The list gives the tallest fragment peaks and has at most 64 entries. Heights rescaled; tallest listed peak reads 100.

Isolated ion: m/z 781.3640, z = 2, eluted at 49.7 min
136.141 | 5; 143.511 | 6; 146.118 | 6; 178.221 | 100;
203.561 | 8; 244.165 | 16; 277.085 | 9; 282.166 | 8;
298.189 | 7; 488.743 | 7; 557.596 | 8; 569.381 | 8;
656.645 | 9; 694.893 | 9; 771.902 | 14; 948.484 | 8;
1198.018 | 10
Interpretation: M(+15.99)EESFSSK(+114.04)YVPK
Confidence: low, 60%
Explained peaks: 244.165 (y2); 277.085 (b2)

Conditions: Origin (species): Homo sapiens. The sample: strain: HEK293T; material: cells; extract: K-ε-GG ubiquitin remnant peptide enrichment. The protease here was trypsin. Data were collected with HCD fragmentation on Orbitrap Fusion Lumos.